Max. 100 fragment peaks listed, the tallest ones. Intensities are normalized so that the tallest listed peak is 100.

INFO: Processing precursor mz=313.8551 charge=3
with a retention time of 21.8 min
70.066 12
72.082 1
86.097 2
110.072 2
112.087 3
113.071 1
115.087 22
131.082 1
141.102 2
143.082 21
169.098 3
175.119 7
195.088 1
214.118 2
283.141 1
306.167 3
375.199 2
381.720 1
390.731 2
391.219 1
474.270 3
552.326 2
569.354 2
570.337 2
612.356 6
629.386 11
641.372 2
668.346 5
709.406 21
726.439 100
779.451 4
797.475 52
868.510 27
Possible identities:
1. AAAPGQLRR | secure
Chemical formula: C39H70N16O11
Theoretical neutral mass: 938.5410 Da
Backbone bonds with an ion: 5 of 8
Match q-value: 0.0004
Source protein: Electron transfer flavoprotein subunit alpha, mitochondrial (ETFA, P13804)
Species: Homo sapiens
Observed mass: 938.543 Da
Assignments: 70.066 is immonium P | 86.097 is immonium L/I | 112.087 is immonium R-NH3 | 115.087 is a2 | 141.102 is internal-AP-CO | 143.082 is b2 | 169.098 is internal-AP | 175.119 is y1 | 214.118 is b3 | 283.141 is internal-PGQ | 390.731 is y7-NH3^2+ | 552.326 is internal-PGQLR | 612.356 is y5-NH3 | 629.386 is y5 | 709.406 is y6-NH3 | 726.439 is y6 | 797.475 is y7 | 868.510 is y8

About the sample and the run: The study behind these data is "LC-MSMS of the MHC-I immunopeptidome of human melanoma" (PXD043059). The sample originates from Homo sapiens. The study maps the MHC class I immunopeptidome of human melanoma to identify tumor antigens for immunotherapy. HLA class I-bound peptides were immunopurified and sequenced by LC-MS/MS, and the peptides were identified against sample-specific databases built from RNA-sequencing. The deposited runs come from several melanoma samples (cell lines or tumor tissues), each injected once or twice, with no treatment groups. A protease was not used on the sample before the peptides were measured. Acquired on orbitrap.